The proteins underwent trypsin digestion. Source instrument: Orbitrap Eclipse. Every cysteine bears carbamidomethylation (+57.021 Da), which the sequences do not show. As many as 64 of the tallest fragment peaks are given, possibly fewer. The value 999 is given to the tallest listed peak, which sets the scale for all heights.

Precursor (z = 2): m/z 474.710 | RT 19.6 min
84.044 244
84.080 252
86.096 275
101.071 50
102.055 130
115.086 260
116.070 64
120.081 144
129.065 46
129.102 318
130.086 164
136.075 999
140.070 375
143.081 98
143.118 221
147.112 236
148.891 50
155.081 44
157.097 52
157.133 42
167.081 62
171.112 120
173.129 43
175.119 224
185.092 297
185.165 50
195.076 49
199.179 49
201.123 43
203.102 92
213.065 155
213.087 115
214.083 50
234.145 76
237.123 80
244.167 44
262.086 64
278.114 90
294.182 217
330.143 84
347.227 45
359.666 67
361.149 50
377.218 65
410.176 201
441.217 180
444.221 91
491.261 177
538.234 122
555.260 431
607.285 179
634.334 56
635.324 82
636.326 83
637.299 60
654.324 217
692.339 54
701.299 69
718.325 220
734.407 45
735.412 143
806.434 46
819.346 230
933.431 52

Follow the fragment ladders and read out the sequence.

Precursor m/z 474.710 at 2+ works out to 947.405 Da neutral mass.

Start at 19.018 (water plus a proton) and follow the y series from the C-terminus:
y1 147.112: +128.094 = K
y2 294.182: +147.070 = F
y3 441.217: +147.035 = M(+15.99)
y4 555.260: +114.043 = N
y5 718.325: +163.065 = Y
Remainder from the last y ion to MH+: 230.09 = a mass that would fit E + T

The steps fix [230.09 Da]YNM[Oxidation]FK, where a mass stands for residues that they leave open.

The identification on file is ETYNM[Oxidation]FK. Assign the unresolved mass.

230.09: ET, 230.090 by calculation
The peptide's calculated mass is 947.406 Da.

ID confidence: 99%
Assignments: y1 (147.112); y2 (294.182); y3 (441.217); y4 (555.260); y5 (718.325); y5^2 (359.666); y1-18 (129.102); y1-17 (130.086); y3-64 (377.218); y4-64 (491.261); y4-17 (538.234); y5-64 (654.324); y5-17 (701.299); b2-18 (213.087); a1 (102.055); a2 (203.102); imm(E-18) (84.044); imm(K-17) (84.080); imm(F) (120.081); imm(Y) (136.075)